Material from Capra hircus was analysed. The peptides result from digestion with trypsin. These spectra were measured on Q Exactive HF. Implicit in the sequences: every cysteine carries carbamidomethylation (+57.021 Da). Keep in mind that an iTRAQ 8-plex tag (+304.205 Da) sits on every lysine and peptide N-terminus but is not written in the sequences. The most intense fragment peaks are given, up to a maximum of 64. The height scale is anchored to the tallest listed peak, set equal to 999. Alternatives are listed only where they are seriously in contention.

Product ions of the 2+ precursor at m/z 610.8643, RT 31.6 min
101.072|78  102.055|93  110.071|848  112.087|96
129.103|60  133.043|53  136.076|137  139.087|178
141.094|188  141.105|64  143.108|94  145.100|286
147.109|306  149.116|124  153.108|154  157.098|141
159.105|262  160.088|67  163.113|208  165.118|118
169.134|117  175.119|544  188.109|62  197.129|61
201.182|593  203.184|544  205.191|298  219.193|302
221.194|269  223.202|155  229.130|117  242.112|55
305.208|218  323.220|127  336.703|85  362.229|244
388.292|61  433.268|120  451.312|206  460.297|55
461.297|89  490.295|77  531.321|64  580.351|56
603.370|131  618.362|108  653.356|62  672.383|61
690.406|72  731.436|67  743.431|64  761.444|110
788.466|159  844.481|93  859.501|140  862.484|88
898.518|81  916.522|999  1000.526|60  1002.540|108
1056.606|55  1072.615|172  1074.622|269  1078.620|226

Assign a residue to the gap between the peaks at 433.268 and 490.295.
The two peaks differ by 57.027; this matches glycine (G), residue mass 57.021.

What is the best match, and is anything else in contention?
GAGLSATIAR
Confidence in the match: 0.99

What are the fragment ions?
175.119 is y1 | 460.297 is y4 | 531.321 is y5 | 618.362 is y6 | 731.436 is y7 | 788.466 is y8 | 859.501 is y9 | 362.229 is b1 | 433.268 is b2 | 490.295 is b3 | 603.370 is b4 | 690.406 is b5 | 761.444 is b6 | 862.484 is b7 | 229.130 is y2-NH3 | 743.431 is b6-H2O | 844.481 is b7-H2O | 112.087 is immonium R-NH3

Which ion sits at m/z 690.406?
Peak m/z 690.406 -> b5: the first 5 residues (GAGLS), charge 1+.

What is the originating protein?
Nuclear receptor corepressor 1 (NCOR1, A0A452E1I2), residues 367 to 376; the same sequence is also encoded elsewhere (other genes: 5).

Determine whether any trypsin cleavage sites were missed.
Zero.